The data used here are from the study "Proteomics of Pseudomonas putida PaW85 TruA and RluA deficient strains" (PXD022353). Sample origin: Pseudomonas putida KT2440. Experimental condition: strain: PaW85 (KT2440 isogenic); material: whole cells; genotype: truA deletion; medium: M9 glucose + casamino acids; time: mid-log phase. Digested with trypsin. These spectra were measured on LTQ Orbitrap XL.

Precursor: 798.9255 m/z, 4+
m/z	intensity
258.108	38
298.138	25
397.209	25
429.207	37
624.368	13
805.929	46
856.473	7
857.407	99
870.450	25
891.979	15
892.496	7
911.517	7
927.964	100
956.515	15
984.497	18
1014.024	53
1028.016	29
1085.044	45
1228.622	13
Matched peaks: {"y15++": 805.929, "y16++ +E": 870.450, "y17++ +D": 927.964, "y18++ +I": 984.497, "y19++ +S": 1028.016, "y20++ +N": 1085.044, "y23++ +SSL": 1228.622, "b6": 624.368, "b9 +LSS": 911.517, "internal-PAE": 298.138, "internal-VPAE": 397.209}
Rank 1: KVPAEVLSSLNSIDEPGRLVDTMAAHMALK
Match probability: 0.90
Molecular formula: C138H234N38O44S2
Calculated monoisotopic mass: 3191.6683 Da
Error: +1.5 ppm
Backbone bonds with an ion: 9 of 29
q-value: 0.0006
Protein match: Lon protease (lon-II, Q88KI8)
Residues whose order the peaks leave open: K1-V6, P16-K30